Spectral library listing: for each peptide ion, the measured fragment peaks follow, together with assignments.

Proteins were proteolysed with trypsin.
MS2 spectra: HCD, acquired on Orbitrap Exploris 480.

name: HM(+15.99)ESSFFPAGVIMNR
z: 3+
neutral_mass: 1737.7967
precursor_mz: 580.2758
ms2:
  107.887: 7
  110.072: 10  # imm. H
  112.165: 6
  120.082: 100  # imm. F
  129.103: 27
  136.077: 10
  137.712: 7
  141.103: 8  # internal-PA-CO
  169.099: 10  # internal-PA
  175.121: 8  # y1
  186.089: 7
  297.192: 8
  429.237: 32  # y8(2+)
  449.185: 9
  468.254: 9
  480.152: 7
  502.772: 8  # y9(2+)
  533.288: 32  # y4
  570.203: 8  # b5-H2O
  588.212: 8  # b5
  689.384: 50  # y6
  695.371: 9
  707.276: 8
  717.269: 14  # b6-H2O
  735.279: 30  # b6
  747.390: 9
  760.427: 39  # y7
  761.418: 13
  787.314: 7
  857.472: 47  # y8
  882.351: 26  # b7
  884.371: 7
  1155.686: 8
  1274.708: 7
Certainty: confident

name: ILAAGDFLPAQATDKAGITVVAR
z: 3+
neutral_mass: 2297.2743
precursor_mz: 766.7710
ms2:
  102.056: 8
  120.082: 23  # imm. F
  129.103: 38
  136.077: 12
  175.121: 9  # y1
  187.109: 13
  199.181: 38  # a2
  227.104: 8
  227.176: 33  # b2
  298.215: 19  # b3
  320.125: 8  # internal-GDF
  400.259: 18
  476.253: 7
  545.339: 9  # y5
  575.286: 8
  616.300: 12
  715.448: 10  # y7
  749.430: 100  # y15(2+)
  753.444: 7
  757.859: 11
  805.969: 12  # y16(2+)
  806.472: 16  # y16(2+) isotope
  810.902: 11
  811.416: 9
  846.435: 8
  879.503: 16  # y17(2+)
  914.581: 8  # y9
  923.952: 25
  937.009: 11  # y18(2+)
  942.490: 15
  957.519: 12
  965.530: 31  # y19(2+)
  1001.039: 25  # y20(2+)
  1001.554: 22
  1002.525: 20
  1003.552: 10
  1036.584: 37
  1037.064: 34
  1201.685: 7  # y12
  1497.845: 30  # y15
Certainty: confident

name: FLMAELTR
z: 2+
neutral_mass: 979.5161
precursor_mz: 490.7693
ms2:
  104.053: 6  # imm. M
  120.081: 53  # imm. F
  129.067: 2
  129.103: 3
  136.076: 5
  155.082: 1
  157.135: 2
  169.135: 2
  175.091: 2  # internal-MA-CO
  175.120: 6  # y1
  200.104: 3
  200.141: 2
  203.085: 3  # internal-MA
  217.138: 3
  233.166: 54  # a2
  245.130: 1
  259.143: 2  # y2-NH3
  261.161: 21  # b2
  276.169: 1  # y2
  332.129: 2  # internal-MAE
  372.226: 2  # y3-NH3
  389.253: 6  # y3
  392.202: 1  # b3
  518.296: 13  # y4
  567.291: 1
  568.293: 2
  589.334: 40  # y5
  617.320: 1
  653.344: 1
  702.361: 1  # y6-H2O
  703.345: 2  # y6-NH3
  713.335: 2
  720.374: 100  # y6
  731.407: 1
  769.423: 2
  795.421: 3
  830.477: 1
  833.460: 14  # y7
  866.458: 2
  901.518: 1
Certainty: confident

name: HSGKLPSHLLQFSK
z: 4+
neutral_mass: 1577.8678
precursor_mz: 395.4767
ms2:
  104.054: 27
  110.072: 100  # imm. H
  120.082: 72  # imm. F
  129.103: 75  # y1-H2O
  130.087: 18  # y1-NH3
  145.062: 13  # internal-SG
  147.114: 27  # y1
  175.120: 15
  218.151: 15
  225.100: 61  # b2
  234.147: 29  # y2
  239.151: 12
  248.157: 49
  253.150: 21  # b5-H2O(2+)
  262.155: 37  # b5(2+)
  352.870: 14  # y9(3+)
  374.244: 39
  381.217: 27  # y3
  410.216: 40  # b4
  413.723: 16  # b8-H2O(2+)
  422.728: 30  # b8(2+)
  435.239: 15  # internal-LPSH
  436.758: 48  # y7(2+)
  470.263: 23  # b9-H2O(2+)
  479.269: 39  # b9(2+)
  487.324: 39
  488.255: 14
  492.249: 27  # y4-NH3
  509.273: 20  # y4
  528.801: 55  # y9(2+)
  536.321: 12
  548.866: 16
  599.840: 12  # b11(2+)
  618.373: 14
  619.334: 18
  622.360: 29  # y5
  676.373: 13
  713.470: 21
  735.440: 18  # y6
  959.520: 18  # y8
Certainty: confident